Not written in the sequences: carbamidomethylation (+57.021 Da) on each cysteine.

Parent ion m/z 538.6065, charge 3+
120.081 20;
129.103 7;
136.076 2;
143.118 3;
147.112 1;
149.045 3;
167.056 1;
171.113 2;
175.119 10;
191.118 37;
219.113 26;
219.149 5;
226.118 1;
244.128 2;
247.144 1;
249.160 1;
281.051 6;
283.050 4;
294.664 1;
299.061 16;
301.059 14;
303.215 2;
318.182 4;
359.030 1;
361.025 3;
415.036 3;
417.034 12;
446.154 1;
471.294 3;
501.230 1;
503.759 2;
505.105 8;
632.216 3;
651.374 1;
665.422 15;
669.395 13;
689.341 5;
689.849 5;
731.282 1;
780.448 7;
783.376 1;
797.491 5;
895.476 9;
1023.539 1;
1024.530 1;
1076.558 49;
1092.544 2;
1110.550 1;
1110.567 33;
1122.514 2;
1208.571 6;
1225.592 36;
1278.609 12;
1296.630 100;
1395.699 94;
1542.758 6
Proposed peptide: AFVADSQDDKPHKR (high)
PTMs: none
Molecular formula: C69H108N22O23
Precursor mass error: +1.2 ppm
Explained intensity: 71%
Backbone bonds with an ion: 11 of 13
Observed mass: 1612.798 Da
Stretches of unproven order: K10-H12
Fragment ions: imm. F 120.081, internal VA-CO 143.118, internal VA 171.113, y1 175.119, a2 191.118, b2 219.113, internal FV-CO 219.149, internal DK 244.128, internal FV 247.144, y2 303.215, b3 318.182, internal DSQD 446.154, y8-NH3++ 503.759, y5 665.422, y6 780.448, y7 895.476, y8 1023.539, y9 1110.567, y10-NH3 1208.571, y10 1225.592, y11-H2O 1278.609, y11 1296.630, y12 1395.699, y13 1542.758

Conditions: Species in the dataset: Spodoptera frugiperda and Trichoplusia ni. Sample conditions: strain: High Five; material: cells; extract: tryptic peptides, high pH reversed-phase prefractionated; method: MaxQuant Andromeda peak list, HCD FTMS. Enzymatic digestion was performed using trypsin. Processing: isotope clusters collapsed and converted to charge 1; other peaks left as measured.